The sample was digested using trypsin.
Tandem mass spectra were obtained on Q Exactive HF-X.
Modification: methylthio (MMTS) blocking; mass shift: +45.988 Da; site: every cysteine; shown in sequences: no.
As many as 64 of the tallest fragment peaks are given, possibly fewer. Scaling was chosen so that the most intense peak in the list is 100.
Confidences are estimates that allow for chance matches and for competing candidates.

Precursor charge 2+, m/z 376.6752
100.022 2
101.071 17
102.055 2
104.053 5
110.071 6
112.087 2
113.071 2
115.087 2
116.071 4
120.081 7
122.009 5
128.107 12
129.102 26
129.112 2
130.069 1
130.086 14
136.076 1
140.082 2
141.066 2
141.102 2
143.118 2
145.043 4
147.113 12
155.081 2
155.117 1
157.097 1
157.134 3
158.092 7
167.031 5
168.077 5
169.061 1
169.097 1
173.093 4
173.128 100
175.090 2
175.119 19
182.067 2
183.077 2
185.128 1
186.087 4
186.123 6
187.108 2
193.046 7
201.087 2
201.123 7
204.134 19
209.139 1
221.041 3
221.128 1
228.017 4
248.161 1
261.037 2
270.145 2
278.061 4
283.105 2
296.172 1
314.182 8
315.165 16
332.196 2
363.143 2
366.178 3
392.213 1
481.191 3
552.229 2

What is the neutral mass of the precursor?
751.336 Da. Working: subtract the proton mass 1.00728 from the m/z, then multiply by 2.

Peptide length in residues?
Residues: 7.

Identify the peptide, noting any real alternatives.
SLACQGK [very high]

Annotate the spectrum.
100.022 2 n/a
101.071 17 imm(Q)
102.055 2 n/a
104.053 5 n/a
110.071 6 n/a
112.087 2 n/a
113.071 2 n/a
115.087 2 n/a
116.071 4 n/a
120.081 7 n/a
122.009 5 n/a
128.107 12 n/a
129.102 26 y1-H2O
129.112 2 n/a
130.069 1 n/a
130.086 14 y1-NH3
136.076 1 n/a
140.082 2 n/a
141.066 2 n/a
141.102 2 n/a
143.118 2 n/a
145.043 4 n/a
147.113 12 y1
155.081 2 n/a
155.117 1 n/a
157.097 1 n/a
157.134 3 internal LA-CO
158.092 7 internal QG-CO
167.031 5 n/a
168.077 5 n/a
169.061 1 n/a
169.097 1 n/a
173.093 4 n/a
173.128 100 a2
175.090 2 n/a
175.119 19 n/a
182.067 2 n/a
183.077 2 n/a
185.128 1 internal LA
186.087 4 internal QG
186.123 6 y2-H2O
187.108 2 y2-NH3
193.046 7 internal AC-CO
201.087 2 n/a
201.123 7 b2
204.134 19 y2
209.139 1 n/a
221.041 3 internal AC
221.128 1 n/a
228.017 4 n/a
248.161 1 n/a
261.037 2 n/a
270.145 2 n/a
278.061 4 internal CQ
283.105 2 n/a
296.172 1 n/a
314.182 8 y3-H2O
315.165 16 y3-NH3
332.196 2 y3
363.143 2 n/a
366.178 3 n/a
392.213 1 n/a
481.191 3 y4
552.229 2 y5

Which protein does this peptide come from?
Fructose-bisphosphate aldolase A (ALDOA, P04075), residues 336 to 342.

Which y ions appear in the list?
y1, y2, y3, y4 and y5.

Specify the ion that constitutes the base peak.
The peak at m/z 173.128 is the ion a2, which here means the first 2 residues (SL), charge 1+, minus CO.